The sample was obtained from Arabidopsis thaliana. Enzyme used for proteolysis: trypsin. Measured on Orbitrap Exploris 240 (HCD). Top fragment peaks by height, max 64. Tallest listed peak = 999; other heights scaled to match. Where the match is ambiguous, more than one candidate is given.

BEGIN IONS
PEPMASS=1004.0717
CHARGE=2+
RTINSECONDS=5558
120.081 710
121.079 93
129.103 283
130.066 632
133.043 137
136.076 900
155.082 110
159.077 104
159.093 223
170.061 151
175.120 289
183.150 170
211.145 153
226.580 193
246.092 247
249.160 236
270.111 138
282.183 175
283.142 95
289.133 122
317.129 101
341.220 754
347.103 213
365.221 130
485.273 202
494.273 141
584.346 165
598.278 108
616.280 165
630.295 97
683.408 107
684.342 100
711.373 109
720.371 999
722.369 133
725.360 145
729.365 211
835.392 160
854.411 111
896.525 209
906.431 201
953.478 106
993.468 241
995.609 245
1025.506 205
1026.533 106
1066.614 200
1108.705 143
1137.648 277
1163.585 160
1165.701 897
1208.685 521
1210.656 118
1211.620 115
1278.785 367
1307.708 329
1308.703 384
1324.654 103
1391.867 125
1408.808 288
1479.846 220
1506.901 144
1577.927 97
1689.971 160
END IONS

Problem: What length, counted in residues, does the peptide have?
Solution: Residue count: 20.

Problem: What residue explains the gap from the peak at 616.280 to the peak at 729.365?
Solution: The spacing of 113.085 matches leucine or isoleucine (L/I), whose residue mass is 113.084.

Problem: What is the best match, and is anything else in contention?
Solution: LGVC[+57.0215]ADLLGLVNVVVGSPPK
Chance of being right: 99%

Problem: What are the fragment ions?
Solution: {"1165.701": "y12", "341.220": "y3", "1308.703": "b13-NH3 isotope", "1278.785": "y13", "1307.708": "b13-NH3", "129.103": "y1-H2O", "347.103": "C[+57.0215]AD internal", "729.365": "b7", "896.525": "y9", "485.273": "y5", "584.346": "y6", "616.280": "b6", "1506.901": "y15", "133.043": "Imm-C(cam)", "1391.867": "y14", "683.408": "y7", "317.129": "GVC[+57.0215] internal", "1577.927": "y16"}

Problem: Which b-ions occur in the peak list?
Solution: b6 and b7.

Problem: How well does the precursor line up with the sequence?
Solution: The calculated m/z equals 1004.0690; accordingly, the error equals +2.7 ppm.